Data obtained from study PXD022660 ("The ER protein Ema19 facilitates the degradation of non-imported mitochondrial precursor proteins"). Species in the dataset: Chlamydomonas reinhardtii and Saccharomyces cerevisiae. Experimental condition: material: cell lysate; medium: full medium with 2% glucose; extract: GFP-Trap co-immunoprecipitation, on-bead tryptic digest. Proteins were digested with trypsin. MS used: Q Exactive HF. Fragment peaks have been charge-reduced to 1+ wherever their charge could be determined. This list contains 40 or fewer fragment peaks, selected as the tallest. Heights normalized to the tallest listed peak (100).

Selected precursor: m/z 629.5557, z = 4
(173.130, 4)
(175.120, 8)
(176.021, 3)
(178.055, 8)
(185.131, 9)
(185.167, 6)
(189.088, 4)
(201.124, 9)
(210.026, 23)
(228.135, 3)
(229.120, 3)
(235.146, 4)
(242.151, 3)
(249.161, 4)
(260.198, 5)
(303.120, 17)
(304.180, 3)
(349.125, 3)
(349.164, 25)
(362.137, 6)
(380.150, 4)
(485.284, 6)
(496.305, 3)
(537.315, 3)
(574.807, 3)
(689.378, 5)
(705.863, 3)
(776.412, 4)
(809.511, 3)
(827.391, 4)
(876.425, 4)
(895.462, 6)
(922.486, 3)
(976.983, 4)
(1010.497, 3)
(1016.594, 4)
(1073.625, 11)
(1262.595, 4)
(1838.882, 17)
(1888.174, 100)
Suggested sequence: LADTYISVFDKDHDANFSSELK
Estimated probability: 90%
Alternative assignments: none found
Modifications: none | Calculated mass: 2514.1914 Da | Cleavages seen: 6 of 21 | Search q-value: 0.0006 | Protein match: Midasin (MDN1, Q12019) | Organism: Saccharomyces cerevisiae | Order taken from the database: L1-A2, D3-I6, V8-H13, A15-E20, L21-K22
Fragment annotation:
(173.130, 4) (none)
(175.120, 8) (none)
(176.021, 3) (none)
(178.055, 8) (none)
(185.131, 9) (b(2)+)
(185.167, 6) (none)
(189.088, 4) (none)
(201.124, 9) (none)
(210.026, 23) (none)
(228.135, 3) (none)
(229.120, 3) (none)
(235.146, 4) (none)
(242.151, 3) (none)
(249.161, 4) (none)
(260.198, 5) (y(2)+)
(303.120, 17) (none)
(304.180, 3) (none)
(349.125, 3) (none)
(349.164, 25) (none)
(362.137, 6) (none)
(380.150, 4) (none)
(485.284, 6) (none)
(496.305, 3) (none)
(537.315, 3) (none)
(574.807, 3) (none)
(689.378, 5) (none)
(705.863, 3) (none)
(776.412, 4) (none)
(809.511, 3) (none)
(827.391, 4) (none)
(876.425, 4) (y(15)++)
(895.462, 6) (y(8)+)
(922.486, 3) (none)
(976.983, 4) (none)
(1010.497, 3) (y(9)+)
(1016.594, 4) (none)
(1073.625, 11) (none)
(1262.595, 4) (none)
(1838.882, 17) (y(16)+)
(1888.174, 100) (none)